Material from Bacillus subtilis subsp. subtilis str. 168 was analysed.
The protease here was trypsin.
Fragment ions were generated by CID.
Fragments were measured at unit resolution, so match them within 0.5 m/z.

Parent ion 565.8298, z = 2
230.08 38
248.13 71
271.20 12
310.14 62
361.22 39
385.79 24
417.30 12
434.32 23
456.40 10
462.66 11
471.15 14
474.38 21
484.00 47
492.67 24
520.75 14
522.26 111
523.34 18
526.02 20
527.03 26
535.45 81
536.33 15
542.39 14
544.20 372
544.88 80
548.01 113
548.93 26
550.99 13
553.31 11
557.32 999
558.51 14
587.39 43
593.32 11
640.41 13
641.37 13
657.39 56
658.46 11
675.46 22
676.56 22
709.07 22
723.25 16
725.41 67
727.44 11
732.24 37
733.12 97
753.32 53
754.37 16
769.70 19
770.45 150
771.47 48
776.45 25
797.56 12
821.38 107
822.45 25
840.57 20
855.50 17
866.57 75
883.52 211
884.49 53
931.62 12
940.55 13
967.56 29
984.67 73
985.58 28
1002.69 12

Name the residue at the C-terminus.
Lysine [K].

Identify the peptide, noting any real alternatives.
(carb)-RSQELLITK
Estimated probability: 85%
Next best: other (confidence 15%)

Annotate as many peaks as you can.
[(248.13, "y2"), (361.22, "y3"), (474.38, "y4"), (587.39, "y5"), (544.20, "b4"), (657.39, "b5"), (770.45, "b6"), (883.52, "b7"), (984.67, "b8"), (230.08, "y2-H2O"), (753.32, "b6-NH3"), (866.57, "b7-NH3"), (967.56, "b8-NH3"), (557.32, "precursor-H2O 2+"), (658.46, "b5 isotope"), (754.37, "b6-NH3 isotope"), (771.47, "b6 isotope"), (884.49, "b7 isotope"), (985.58, "b8 isotope")]